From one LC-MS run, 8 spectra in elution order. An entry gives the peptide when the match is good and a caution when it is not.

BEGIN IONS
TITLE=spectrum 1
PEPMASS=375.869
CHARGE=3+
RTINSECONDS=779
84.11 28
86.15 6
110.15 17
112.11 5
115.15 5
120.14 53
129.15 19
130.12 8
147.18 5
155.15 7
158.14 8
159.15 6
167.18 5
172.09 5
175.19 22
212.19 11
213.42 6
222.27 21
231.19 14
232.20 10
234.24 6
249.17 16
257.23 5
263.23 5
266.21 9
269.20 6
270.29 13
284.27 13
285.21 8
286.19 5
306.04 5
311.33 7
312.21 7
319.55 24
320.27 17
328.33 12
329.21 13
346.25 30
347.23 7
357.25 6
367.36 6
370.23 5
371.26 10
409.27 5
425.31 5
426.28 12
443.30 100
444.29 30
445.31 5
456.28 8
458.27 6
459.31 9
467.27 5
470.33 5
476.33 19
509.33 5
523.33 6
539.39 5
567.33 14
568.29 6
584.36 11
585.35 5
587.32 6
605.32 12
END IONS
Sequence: KHFGNVPNGR
Est. probability: 0.99
Could also be: none found
Formula: C49H76N18O13; Intensity explained: 49%
Matched peaks: 175.19 [y1+ +R]; 232.20 [y2+ +G]; 346.25 [y3+ +N]; 443.30 [y4+ +P]; 222.27 [y4++]; 357.25 [y7++ +GNV]; 266.21 [b2+ +KH]; 470.33 [b4+ +FG]; 584.36 [b5+ +N]; 476.33 [b9++]; 158.14 [y1-NH3+]; 425.31 [y4-H2O+]; 426.28 [y4-NH3+]; 249.17 [b2-NH3+]; 110.15 [Imm-H]; 120.14 [Imm-F]; 444.29 [y4+ 13C]; 585.35 [b5+ 13C]

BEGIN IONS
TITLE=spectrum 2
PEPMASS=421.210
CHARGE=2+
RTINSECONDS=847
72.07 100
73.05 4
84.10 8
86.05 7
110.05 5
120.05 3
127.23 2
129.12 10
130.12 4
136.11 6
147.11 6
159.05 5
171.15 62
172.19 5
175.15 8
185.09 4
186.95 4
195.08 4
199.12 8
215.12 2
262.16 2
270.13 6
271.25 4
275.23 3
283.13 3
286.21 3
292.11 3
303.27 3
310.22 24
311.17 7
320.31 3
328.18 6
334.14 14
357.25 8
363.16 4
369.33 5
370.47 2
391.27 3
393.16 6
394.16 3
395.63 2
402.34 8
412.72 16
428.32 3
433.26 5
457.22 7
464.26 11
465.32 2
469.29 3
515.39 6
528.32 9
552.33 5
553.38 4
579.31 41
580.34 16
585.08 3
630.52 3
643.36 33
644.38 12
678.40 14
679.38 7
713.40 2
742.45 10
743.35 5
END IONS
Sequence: VVDAM[+15.9949]YK
Est. probability: 0.99
Could also be: none found
Formula: C37H60N8O12S; Intensity explained: 34%
Matched peaks: 147.11 [y1+ +K]; 310.22 [y2+ +Y]; 457.22 [y3+ +M[+15.9949]]; 528.32 [y4+ +A]; 643.36 [y5+ +D]; 742.45 [y6+ +V]; 199.12 [b2+ +VV]; 129.12 [y1-H2O+]; 171.15 [a2+]; 286.21 [a3+]; 357.25 [a4+]; 136.11 [Imm-Y]; 644.38 [y5+ 13C]; 743.35 [y6+ 13C]

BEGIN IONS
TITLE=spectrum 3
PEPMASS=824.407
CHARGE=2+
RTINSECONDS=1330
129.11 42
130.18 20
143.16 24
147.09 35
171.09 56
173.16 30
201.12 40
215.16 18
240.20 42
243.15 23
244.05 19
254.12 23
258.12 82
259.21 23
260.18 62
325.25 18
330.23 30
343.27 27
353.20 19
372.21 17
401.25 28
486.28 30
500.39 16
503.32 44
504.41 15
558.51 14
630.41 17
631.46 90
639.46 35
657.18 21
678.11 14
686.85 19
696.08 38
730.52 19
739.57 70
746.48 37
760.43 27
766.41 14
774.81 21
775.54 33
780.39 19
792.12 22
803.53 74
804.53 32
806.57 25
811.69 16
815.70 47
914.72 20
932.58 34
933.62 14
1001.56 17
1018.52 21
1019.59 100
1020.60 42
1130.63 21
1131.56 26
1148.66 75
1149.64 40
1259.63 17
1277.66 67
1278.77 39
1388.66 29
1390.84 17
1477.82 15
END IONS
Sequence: unidentified

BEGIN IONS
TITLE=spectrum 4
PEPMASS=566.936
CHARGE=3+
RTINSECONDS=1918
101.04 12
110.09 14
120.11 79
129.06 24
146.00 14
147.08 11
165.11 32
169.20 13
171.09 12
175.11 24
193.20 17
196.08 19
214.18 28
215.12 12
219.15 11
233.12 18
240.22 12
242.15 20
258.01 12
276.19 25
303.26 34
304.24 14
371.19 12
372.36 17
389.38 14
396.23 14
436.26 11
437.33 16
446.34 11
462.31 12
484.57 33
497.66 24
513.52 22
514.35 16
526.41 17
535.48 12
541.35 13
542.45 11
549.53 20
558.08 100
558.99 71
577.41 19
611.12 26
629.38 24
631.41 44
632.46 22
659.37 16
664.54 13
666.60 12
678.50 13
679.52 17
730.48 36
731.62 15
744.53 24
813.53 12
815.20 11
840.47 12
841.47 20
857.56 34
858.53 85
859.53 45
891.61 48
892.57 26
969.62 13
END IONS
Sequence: none found

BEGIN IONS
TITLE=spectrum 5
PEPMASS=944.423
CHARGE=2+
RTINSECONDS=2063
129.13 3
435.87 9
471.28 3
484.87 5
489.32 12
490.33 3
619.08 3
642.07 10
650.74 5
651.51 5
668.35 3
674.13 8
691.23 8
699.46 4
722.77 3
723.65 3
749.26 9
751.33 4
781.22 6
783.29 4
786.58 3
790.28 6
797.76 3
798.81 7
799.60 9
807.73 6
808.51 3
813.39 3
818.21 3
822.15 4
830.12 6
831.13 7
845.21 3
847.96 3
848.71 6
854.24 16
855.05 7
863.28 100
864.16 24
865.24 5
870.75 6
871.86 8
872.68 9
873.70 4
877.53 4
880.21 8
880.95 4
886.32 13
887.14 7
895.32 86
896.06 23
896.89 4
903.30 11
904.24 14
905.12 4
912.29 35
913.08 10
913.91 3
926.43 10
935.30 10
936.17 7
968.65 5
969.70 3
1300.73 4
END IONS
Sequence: none found

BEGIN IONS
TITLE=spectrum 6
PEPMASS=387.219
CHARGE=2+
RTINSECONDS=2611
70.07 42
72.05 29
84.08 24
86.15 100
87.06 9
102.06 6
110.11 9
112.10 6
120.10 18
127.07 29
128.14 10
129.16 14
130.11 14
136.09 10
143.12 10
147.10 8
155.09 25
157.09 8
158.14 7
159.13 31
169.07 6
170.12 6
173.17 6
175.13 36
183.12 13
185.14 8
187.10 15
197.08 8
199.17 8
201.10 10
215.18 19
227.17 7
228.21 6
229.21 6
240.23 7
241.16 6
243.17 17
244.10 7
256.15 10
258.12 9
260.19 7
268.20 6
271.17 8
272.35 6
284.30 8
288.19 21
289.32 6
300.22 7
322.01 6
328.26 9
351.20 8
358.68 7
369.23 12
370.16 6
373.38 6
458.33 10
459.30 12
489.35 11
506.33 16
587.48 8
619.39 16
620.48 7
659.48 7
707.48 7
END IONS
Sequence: not identified

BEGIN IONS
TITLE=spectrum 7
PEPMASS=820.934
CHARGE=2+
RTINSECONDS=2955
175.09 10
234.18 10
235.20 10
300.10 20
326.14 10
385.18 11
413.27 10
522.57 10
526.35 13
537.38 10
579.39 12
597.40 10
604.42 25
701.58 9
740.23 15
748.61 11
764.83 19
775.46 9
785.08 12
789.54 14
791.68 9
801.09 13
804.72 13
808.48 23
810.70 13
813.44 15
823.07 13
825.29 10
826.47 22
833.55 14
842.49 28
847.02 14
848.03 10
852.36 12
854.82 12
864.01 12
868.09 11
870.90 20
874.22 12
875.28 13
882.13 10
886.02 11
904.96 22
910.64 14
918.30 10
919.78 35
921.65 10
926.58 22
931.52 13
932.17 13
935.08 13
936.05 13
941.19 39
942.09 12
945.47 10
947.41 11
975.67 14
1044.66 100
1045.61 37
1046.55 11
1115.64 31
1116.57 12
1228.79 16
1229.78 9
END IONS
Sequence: no reliable match

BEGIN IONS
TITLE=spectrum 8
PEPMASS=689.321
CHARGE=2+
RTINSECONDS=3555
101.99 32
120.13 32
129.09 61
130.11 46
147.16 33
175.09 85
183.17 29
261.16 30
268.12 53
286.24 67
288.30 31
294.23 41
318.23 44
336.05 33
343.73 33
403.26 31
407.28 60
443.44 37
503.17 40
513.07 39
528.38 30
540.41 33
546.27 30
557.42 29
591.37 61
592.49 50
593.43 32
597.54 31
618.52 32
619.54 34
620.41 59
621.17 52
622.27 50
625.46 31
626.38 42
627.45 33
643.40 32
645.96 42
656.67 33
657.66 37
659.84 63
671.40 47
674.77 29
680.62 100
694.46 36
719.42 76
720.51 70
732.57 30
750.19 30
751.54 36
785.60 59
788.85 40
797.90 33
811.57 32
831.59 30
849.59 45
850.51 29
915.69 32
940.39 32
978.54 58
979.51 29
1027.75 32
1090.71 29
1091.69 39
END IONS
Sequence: no peptide assigned

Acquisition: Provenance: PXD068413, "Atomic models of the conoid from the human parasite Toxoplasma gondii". Species: Toxoplasma gondii. Cryo-EM structures of the Toxoplasma gondii conoid complexes were determined and conoid proteins identified. Proteomics of isolated conoid preparations (gel-separated, pooled sections) supported protein identification; a single run is deposited. Isolated conoid preparation run on 12% Bis-Tris SDS-PAGE, lanes cut into three sections and pooled, in-gel trypsin digestion; 2 h gradient on C18 CSH nanocolumn, Orbitrap Eclipse OT-IT-HCD. The digest was prepared with trypsin. Spectrometer: Orbitrap Eclipse. Fragments were measured at unit resolution, so match them within 0.5 m/z.